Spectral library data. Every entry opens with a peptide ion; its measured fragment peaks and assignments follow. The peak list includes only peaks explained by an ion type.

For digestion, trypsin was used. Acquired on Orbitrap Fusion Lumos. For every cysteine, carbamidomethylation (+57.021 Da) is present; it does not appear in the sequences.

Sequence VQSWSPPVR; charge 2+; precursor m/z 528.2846
<pre>
159.0914 <9%> [imm(W)],
175.1188 <7%> [y1],
211.1069 <12%> [b2-NH3],
228.1340 <19%> [b2],
297.1551 <3%> [b3-H2O],
315.1666 <6%> [b3],
371.2385 <3%> [y3],
451.2646 <6%> [y4-NH3],
468.2921 <28%> [y4],
555.3242 <23%> [y5],
741.4023 <21%> [y6],
810.4244 <3%> [y7-H2O],
828.4349 <100%> [y7],
938.4843 <10%> [y8-H2O],
939.4727 <8%> [y8-NH3],
1055.5580 <15%> [prec]
</pre>
How sure: 99%

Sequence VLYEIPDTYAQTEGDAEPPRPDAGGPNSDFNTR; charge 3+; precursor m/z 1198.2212
<pre>
136.0756 <15%> [imm(Y)],
175.1188 <4%> [y1],
185.1647 <13%> [a2],
213.1595 <19%> [b2],
249.1589 <5%> [internal-LY-CO],
265.1176 <9%> [internal-TY],
277.1553 <7%> [internal-LY],
293.1127 <30%> [internal-YE],
314.1341 <6%> [internal-PDT],
376.2224 <14%> [b3],
406.1969 <23%> [internal-LYE],
477.2702 <7%> [a4],
505.2645 <21%> [b4],
537.2772 <26%> [y4],
563.2927 <4%> [internal-PPRPD],
676.2910 <3%> [internal-PDTYAQ],
1064.4749 <4%> [y10],
1135.5095 <33%> [y11],
1347.5957 <6%> [y13],
1488.1580 <9%> [y28 2+],
1680.7708 <9%> [y16-NH3],
1697.7950 <64%> [y16],
1897.8722 <48%> [y18],
2069.9241 <18%> [y20],
2198.9541 <6%> [y21],
2300.0129 <13%> [y22],
2411.0522 <7%> [y23-NH3],
2428.0522 <5%> [y23],
2499.0999 <12%> [y24],
2662.1709 <6%> [y25],
2763.2063 <22%> [y26],
2958.2649 <18%> [y28-NH3],
2975.2810 <100%> [y28],
3380.4622 <3%> [y31]
</pre>
How sure: 99%